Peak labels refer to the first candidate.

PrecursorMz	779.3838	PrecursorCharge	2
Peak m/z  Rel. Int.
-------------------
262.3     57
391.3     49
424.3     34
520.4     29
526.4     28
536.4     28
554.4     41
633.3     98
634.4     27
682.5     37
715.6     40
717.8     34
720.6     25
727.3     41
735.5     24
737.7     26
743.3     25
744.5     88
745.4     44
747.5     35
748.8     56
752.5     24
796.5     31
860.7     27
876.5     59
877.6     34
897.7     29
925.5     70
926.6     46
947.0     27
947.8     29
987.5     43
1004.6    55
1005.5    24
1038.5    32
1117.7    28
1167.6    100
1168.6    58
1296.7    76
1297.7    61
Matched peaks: 262.3 = y2; 391.3 = y3; 424.3 = b4-NH3; 520.4 = y4; 526.4 = a5; 536.4 = b5-H2O; 554.4 = b5; 633.3 = y5; 634.4 = y5 isotope; 682.5 = b6; 796.5 = b7; 876.5 = y7; 877.6 = y7 isotope; 925.5 = b8; 926.6 = b8 isotope; 1004.6 = y8; 1005.5 = y8 isotope; 1117.7 = y9; 1167.6 = b10; 1168.6 = b10 isotope; 1296.7 = b11; 1297.7 = b11 isotope
Plausible peptides: {"(+27.99)-RANALQNELEESR": "85%"}
Share of listed intensity explained: 62%; Precursor neutral mass: 1556.753 Da; Order not shown by the fragments: R1-A4, S12-R13

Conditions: The sample under study is from Drosophila melanogaster. The sample: material: brain (adult neurons); genotype: elavGS-driven polyPR (90-100 repeats) with GSTAP tag; treatment: bait: polyPR; extract: tandem affinity purification (GSTAP). Proteolysis: trypsin. Instrument: LTQ Orbitrap Velos; fragmentation: CID. Fragment masses are of low resolution, good to about 0.5 m/z.